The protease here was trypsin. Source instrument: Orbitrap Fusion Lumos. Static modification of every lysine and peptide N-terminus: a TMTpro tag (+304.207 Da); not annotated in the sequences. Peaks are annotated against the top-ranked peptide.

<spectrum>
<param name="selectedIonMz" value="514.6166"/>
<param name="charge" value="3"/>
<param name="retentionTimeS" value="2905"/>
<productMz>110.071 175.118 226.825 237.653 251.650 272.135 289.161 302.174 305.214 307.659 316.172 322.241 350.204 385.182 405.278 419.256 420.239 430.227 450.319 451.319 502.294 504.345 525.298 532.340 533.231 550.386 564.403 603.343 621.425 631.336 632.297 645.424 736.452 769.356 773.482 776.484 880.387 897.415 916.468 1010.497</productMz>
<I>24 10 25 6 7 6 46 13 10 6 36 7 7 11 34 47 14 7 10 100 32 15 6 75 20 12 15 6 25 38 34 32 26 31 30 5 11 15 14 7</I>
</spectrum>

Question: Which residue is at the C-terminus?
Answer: Arginine, symbol R.

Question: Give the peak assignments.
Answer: y_1 at 175.118; y_2 at 289.161; y_4 at 533.231; y_5 at 632.297; y_6 at 769.356; y_6^2+ at 385.182; y_7 at 897.415; y_8 at 1010.497; b_1 at 419.256; b_2 at 532.340; b_3 at 645.424; b_4 at 773.482; y_2-17 at 272.135; y_7-17 at 880.387; a_2 at 504.345; Imm-H at 110.071; cleaved tag at 305.214

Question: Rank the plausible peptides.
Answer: NIIQHVEN[+0.9840]NR (99%)

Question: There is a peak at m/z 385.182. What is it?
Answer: The peak at m/z 385.182 is assigned to y_6^2+, which represents the last 6 residues (HVENNR), charge 2+.

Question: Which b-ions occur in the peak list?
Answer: b1, b2, b3 and b4.

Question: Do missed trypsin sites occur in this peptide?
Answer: No missed sites.

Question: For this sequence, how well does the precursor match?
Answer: Expected m/z 514.6167; deviation -0.2 ppm.